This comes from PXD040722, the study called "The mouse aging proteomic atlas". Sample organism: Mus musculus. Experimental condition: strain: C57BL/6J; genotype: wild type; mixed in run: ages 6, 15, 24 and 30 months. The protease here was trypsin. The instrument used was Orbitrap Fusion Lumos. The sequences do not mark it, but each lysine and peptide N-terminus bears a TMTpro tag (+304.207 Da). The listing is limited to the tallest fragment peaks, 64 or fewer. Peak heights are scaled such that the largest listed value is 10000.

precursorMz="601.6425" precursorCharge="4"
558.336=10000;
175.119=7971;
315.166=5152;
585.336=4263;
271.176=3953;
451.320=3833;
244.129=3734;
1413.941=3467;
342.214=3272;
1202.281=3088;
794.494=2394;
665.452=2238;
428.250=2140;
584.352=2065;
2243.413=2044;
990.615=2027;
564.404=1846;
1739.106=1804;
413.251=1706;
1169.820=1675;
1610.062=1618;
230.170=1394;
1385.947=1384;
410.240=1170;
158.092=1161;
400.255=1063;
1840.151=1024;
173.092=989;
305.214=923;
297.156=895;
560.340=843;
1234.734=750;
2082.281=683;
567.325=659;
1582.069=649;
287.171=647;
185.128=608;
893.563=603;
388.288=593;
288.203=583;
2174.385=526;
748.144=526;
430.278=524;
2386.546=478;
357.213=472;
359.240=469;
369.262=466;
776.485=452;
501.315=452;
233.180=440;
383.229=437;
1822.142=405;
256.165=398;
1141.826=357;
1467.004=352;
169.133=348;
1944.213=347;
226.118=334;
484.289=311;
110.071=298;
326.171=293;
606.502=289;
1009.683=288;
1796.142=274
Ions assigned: cleaved tag (305.214), internal-PVE (326.171), b1 2+ (369.262), y1 (451.320), y7-H2O 2+ (560.340), y2 (564.404), y3 (665.452), y4-H2O (776.485), y4 (794.494), y5 (893.563), y6 (990.615), a2 (1141.826), b2 (1169.820), parent 2+ (1202.281), y8 (1234.734), a4 (1385.947), b4 (1413.941), a6 (1582.069), b6 (1610.062), b7 (1739.106), b8-H2O (1822.142), b8 (1840.151)
Candidate: KKPFPVETLK, very strong, 99%
Chemical formula: C89[13C]28H195N17[15N]8O26
Calculated mass: 2402.5407 Da
Intensity explained: 33%
Organism: Mus musculus